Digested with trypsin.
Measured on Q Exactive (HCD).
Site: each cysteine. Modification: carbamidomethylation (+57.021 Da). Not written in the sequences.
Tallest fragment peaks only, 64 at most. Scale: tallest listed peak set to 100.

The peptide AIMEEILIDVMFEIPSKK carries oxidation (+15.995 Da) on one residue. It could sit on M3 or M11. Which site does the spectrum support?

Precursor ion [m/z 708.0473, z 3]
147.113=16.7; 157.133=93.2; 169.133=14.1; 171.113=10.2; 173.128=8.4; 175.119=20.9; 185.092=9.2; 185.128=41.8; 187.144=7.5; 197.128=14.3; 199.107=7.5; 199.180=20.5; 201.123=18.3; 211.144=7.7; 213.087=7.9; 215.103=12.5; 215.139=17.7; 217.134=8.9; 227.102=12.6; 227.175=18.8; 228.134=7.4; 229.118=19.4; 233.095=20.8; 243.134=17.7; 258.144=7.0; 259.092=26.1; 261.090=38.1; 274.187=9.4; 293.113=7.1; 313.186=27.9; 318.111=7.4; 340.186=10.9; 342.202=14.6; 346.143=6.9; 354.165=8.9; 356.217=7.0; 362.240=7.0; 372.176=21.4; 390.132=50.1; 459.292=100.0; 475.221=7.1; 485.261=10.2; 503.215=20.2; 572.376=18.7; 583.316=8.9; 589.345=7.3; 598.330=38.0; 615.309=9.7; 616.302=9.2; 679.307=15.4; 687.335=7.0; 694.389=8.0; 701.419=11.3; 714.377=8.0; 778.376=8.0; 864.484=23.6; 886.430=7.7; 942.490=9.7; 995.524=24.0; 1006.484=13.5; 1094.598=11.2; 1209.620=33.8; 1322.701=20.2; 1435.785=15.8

The site is M11: AIMEEILIDVM(ox)FEIPSKK. The modification must be on M11, not on M3, to fit y8 at 995.524, y10 at 1209.620 and y11 at 1322.701.

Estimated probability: 99%
Interpreted peaks:
| m/z | ion |
|---|---|
| 147.113 | y1 |
| 362.240 | y3 |
| 459.292 | y4 |
| 572.376 | y5 |
| 701.419 | y6 |
| 995.524 | y8 |
| 1094.598 | y9 |
| 1209.620 | y10 |
| 1322.701 | y11 |
| 1435.785 | y12 |
| 185.128 | b2 |
| 687.335 | b6 |
| 157.133 | a2 |
| 313.186 | int(PSK) |
| 340.186 | int(EIP) |
| 342.202 | int(LID) |
| 354.165 | int(EEI-18) |
| 356.217 | int(EIL) |
| 372.176 | int(EEI) |
| 390.132 | int(MEE) |
| 475.221 | int(IDVM(ox)) |
| 485.261 | int(EEIL) |
| 503.215 | int(IMEE) |